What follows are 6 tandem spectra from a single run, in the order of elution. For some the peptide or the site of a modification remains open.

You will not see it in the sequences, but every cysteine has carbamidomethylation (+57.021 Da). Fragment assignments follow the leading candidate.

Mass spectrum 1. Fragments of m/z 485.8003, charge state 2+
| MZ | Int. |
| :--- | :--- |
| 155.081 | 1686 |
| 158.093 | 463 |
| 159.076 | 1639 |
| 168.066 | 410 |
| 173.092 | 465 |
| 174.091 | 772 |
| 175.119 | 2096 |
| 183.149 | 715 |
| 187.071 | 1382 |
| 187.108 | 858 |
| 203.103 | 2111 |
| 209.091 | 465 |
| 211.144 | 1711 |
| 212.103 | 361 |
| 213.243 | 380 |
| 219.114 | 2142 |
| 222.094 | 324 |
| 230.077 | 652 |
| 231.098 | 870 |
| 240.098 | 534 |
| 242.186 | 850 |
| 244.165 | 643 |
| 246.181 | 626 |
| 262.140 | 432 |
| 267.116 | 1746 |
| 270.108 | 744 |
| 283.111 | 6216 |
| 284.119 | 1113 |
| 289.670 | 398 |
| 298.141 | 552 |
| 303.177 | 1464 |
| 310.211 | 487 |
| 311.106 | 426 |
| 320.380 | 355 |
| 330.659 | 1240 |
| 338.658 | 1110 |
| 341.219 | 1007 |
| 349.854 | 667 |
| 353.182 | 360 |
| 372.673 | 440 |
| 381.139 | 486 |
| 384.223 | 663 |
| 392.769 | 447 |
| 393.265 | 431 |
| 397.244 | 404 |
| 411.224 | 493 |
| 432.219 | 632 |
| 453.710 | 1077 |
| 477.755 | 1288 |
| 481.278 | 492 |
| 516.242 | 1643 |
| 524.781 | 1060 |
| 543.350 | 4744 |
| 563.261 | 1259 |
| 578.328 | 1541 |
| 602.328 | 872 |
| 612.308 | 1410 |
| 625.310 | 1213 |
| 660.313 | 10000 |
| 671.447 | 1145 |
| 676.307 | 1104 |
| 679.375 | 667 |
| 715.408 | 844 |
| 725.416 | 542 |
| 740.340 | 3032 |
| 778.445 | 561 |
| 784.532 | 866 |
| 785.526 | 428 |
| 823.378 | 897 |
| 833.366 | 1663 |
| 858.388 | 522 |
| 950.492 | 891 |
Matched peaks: 159.08 (a2); 187.07 (b2); 246.18 (y2); 392.77 (y7^2+); 411.22 (b4-NH3); 543.35 (y5); 671.45 (y6); 725.42 (b7); 784.53 (y7)
Possible identities:
* GELKPLSVK: 0.55
Observed mass: 969.586 Da

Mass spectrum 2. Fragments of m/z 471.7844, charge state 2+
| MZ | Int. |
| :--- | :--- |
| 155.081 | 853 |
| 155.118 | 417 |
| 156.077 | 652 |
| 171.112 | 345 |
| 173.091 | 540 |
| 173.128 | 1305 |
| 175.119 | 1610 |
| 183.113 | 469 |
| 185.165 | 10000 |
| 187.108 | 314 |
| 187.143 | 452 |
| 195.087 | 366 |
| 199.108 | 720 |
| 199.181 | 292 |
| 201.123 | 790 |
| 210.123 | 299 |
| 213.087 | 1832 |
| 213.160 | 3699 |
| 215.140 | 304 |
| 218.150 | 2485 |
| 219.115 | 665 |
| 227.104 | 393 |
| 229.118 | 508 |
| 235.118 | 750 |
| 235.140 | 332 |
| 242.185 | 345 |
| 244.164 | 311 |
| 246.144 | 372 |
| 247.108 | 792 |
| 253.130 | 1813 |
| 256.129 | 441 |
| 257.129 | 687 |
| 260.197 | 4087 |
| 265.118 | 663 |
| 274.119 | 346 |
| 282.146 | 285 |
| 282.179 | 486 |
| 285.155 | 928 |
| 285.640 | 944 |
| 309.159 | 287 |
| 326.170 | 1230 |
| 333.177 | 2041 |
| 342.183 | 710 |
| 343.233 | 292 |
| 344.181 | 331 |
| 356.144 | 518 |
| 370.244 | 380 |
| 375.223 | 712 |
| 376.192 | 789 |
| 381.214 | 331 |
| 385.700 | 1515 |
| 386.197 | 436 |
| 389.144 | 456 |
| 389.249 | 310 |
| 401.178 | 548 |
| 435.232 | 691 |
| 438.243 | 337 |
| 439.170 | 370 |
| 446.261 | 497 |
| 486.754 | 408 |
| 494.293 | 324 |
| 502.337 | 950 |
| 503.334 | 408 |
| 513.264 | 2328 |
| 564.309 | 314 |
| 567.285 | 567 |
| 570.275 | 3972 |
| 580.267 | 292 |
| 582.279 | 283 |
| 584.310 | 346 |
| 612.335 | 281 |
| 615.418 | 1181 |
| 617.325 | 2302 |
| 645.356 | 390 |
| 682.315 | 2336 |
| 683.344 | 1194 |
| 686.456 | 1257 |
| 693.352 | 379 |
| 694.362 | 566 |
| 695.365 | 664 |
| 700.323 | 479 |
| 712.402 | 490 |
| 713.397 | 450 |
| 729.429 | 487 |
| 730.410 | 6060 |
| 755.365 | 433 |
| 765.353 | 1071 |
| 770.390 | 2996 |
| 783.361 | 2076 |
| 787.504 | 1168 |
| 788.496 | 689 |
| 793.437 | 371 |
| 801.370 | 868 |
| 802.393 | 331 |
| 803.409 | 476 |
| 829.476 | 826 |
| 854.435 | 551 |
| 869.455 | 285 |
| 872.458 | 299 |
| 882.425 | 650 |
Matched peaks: 185.17 (a2); 201.12 (y2-NH3); 213.16 (b2); 218.15 (y2); 285.16 (int. LGN); 333.18 (y3); 446.26 (y4); 617.33 (y6); 730.41 (y7); 829.48 (y8)
Possible identities:
* LVLGNLN[Deamidated]AK: 0.99
Protein's organism: Aquifex aeolicus | Observed mass: 941.554 Da

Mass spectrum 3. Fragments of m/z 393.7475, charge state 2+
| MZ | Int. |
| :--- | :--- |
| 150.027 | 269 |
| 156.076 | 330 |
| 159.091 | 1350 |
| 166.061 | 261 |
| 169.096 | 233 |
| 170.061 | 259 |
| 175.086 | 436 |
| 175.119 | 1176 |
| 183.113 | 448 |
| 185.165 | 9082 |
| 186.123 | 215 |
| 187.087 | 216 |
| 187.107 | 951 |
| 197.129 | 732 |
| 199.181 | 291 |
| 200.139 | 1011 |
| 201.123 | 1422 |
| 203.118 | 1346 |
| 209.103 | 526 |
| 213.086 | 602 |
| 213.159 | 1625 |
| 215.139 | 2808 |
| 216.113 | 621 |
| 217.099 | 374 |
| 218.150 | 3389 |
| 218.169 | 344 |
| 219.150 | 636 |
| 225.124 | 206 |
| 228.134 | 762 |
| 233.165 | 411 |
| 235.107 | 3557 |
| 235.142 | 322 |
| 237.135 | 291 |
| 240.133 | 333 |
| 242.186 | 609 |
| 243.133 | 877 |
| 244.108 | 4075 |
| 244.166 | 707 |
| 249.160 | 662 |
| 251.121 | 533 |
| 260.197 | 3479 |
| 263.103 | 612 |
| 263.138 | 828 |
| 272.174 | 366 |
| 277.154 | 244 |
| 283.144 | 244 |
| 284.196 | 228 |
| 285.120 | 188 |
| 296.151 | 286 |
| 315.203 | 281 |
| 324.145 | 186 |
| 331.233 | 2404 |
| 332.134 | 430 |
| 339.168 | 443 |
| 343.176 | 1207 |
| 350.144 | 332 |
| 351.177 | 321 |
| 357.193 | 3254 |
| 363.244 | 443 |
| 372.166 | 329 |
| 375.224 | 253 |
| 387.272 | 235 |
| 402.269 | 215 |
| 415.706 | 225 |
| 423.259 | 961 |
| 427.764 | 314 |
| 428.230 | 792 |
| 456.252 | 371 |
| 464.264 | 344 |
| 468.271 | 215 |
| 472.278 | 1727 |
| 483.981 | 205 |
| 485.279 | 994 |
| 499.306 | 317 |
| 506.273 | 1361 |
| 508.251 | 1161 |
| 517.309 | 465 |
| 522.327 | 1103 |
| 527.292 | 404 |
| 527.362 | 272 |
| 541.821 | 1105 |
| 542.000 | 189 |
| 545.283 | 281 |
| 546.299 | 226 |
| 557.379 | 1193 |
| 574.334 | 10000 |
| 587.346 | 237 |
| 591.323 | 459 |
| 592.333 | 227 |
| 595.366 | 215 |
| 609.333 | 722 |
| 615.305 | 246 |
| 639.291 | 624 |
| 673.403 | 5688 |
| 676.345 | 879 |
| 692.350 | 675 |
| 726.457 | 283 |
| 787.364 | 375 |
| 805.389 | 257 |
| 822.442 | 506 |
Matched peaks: 159.09 (Imm-W); 185.17 (a2); 200.14 (y2-H2O); 201.12 (y2-NH3); 213.16 (b2); 218.15 (y2); 219.15 (y2 13C); 242.19 (a3); 331.23 (y3); 343.18 (int. VGW); 357.19 (int. GWL); 428.23 (int. GWLA); 499.31 (y4-H2O); 517.31 (y4); 574.33 (y5); 673.40 (y6)
Possible identities:
* IVGWLAK: 0.98
Protein's organism: Aquifex aeolicus | Observed mass: 785.480 Da

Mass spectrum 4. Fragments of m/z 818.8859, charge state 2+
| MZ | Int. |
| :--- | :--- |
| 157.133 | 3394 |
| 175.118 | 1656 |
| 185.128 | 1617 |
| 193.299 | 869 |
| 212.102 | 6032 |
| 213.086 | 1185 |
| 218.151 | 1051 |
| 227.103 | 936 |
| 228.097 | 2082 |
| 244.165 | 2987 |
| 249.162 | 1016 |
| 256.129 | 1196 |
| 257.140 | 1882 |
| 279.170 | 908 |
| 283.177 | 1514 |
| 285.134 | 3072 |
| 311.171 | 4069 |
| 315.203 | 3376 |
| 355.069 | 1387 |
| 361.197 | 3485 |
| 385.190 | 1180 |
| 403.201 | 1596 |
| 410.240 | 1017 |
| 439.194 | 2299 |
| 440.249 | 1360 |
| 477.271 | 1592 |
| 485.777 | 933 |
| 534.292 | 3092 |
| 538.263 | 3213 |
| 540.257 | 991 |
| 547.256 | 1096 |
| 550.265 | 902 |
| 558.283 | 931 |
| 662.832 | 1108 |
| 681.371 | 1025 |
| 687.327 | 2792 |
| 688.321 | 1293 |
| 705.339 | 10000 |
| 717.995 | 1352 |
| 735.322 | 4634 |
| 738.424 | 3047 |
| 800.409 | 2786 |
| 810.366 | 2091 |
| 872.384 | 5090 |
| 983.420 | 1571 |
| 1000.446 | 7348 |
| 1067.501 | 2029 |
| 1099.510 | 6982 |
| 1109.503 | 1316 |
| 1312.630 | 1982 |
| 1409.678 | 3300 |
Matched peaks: 175.12 (y1); 212.10 (int. PN); 228.10 (b3); 311.17 (int. PNV); 361.20 (y2); 410.24 (int. PNVV); 439.19 (b5); 538.26 (b6); 547.26 (y4); 550.27 (y9^2+); 705.34 (y12^2+); 735.32 (y6); 810.37 (precursor-NH3^2+); 872.38 (y7); 983.42 (y8-NH3); 1000.45 (y8); 1099.51 (y9); 1312.63 (y11); 1409.68 (y12)
Possible identities:
* [Formyl]-GAAPNVVQHGMGEWR: 0.80
Observed mass: 1635.757 Da

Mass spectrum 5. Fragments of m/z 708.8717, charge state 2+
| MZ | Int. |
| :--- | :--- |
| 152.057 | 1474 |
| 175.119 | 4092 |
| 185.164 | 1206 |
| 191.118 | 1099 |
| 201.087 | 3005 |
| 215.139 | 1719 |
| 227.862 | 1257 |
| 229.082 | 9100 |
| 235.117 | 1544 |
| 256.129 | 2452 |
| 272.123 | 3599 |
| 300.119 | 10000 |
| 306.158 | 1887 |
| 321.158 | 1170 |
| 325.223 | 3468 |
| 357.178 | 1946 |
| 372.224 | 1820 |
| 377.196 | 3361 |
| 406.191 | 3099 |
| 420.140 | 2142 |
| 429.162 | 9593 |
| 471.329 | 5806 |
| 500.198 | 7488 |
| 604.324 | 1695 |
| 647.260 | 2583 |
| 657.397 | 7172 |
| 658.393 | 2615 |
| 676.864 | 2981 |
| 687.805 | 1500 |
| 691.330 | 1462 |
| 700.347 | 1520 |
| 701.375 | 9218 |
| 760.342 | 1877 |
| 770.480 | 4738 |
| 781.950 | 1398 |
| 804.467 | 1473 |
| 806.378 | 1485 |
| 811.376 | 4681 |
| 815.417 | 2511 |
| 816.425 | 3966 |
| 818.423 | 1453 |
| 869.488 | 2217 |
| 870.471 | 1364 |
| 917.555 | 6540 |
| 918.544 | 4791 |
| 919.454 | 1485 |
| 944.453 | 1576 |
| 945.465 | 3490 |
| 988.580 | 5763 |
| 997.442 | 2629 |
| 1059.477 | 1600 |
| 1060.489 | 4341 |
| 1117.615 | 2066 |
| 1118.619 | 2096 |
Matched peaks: 201.09 (a2); 229.08 (b2); 272.12 (a3); 300.12 (b3); 325.22 (int. PVK); 429.16 (b4); 471.33 (y4); 500.20 (b5); 647.26 (b6); 657.40 (y6); 700.35 (precursor-NH3^2+); 760.34 (b7); 770.48 (y7); 917.56 (y8); 988.58 (y9); 1117.62 (y10); 1118.62 (y10 13C)
Possible identities:
* [Formyl]-EAAEAFLGEPVKK: 0.90
Protein's organism: Aquifex aeolicus | Observed mass: 1415.729 Da

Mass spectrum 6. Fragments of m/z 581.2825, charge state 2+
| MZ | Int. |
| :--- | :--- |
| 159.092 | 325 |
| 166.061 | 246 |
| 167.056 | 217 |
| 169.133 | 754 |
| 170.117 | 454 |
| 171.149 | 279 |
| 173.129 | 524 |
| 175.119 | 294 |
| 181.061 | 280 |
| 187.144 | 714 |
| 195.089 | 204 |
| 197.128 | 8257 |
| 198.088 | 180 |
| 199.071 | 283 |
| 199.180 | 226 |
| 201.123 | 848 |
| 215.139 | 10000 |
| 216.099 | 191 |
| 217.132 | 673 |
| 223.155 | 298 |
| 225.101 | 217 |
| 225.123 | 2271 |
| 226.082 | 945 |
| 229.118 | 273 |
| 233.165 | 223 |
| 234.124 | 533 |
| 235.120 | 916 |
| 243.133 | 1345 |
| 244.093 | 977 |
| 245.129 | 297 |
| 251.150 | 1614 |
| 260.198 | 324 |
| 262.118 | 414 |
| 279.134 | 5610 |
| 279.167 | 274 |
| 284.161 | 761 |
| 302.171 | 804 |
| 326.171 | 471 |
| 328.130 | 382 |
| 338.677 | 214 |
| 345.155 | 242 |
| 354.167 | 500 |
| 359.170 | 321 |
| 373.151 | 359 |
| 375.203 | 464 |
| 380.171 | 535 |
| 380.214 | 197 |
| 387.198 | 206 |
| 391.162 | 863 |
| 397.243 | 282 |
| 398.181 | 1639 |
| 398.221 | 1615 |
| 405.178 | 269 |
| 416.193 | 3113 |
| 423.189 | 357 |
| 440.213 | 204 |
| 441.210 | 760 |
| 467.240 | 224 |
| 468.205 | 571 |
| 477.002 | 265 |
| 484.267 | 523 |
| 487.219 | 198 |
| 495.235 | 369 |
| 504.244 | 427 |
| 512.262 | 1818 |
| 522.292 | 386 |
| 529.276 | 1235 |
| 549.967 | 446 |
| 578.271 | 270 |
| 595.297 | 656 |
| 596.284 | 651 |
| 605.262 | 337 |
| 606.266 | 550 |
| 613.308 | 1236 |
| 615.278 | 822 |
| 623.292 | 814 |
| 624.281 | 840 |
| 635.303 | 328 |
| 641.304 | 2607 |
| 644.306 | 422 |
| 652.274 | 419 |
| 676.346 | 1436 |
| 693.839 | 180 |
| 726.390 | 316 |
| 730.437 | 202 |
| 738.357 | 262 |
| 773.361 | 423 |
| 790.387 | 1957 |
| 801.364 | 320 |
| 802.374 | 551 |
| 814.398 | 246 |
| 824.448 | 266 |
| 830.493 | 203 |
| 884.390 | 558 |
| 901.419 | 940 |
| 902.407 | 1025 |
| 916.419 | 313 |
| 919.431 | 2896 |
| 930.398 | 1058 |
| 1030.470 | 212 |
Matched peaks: 215.14 (a2); 216.10 (int. EN-CO); 223.16 (int. LH-CO); 225.12 (b2-H2O); 226.08 (int. EN-H2O); 234.12 (int. NF-CO); 235.12 (int. HP); 243.13 (b2); 244.09 (int. EN); 251.15 (int. LH); 262.12 (int. NF); 279.13 (y2); 338.68 (y5^2+); 354.17 (b3-H2O); 373.15 (int. ENF-H2O); 375.20 (int. NFL); 391.16 (int. ENF); 398.18 (y3-H2O); 398.22 (int. FLH); 416.19 (y3); 468.21 (b4-H2O); 504.24 (int. IENF); 512.26 (int. NFLH); 529.28 (y4); 615.28 (b5-H2O); 676.35 (y5); 773.36 (y6-NH3); 790.39 (y6); 901.42 (y7-H2O); 902.41 (y7-NH3); 919.43 (y7)
Possible identities:
* EIENFLHPY: 0.99
Protein's organism: Aquifex aeolicus | Observed mass: 1160.550 Da

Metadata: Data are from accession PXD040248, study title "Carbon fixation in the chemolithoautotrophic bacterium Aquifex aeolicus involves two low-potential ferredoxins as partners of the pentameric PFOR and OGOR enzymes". The origin of the sample is Aquifex aeolicus. Recorded for this sample: strain: VF5; material: cells; medium: SME mineral medium with thiosulfate under H2/CO2; time: late exponential phase; extract: total protein extract (5% SDS), S-Trap digestion. The proteins underwent trypsin digestion. Precursors were fragmented using HCD; instrument: Q Exactive.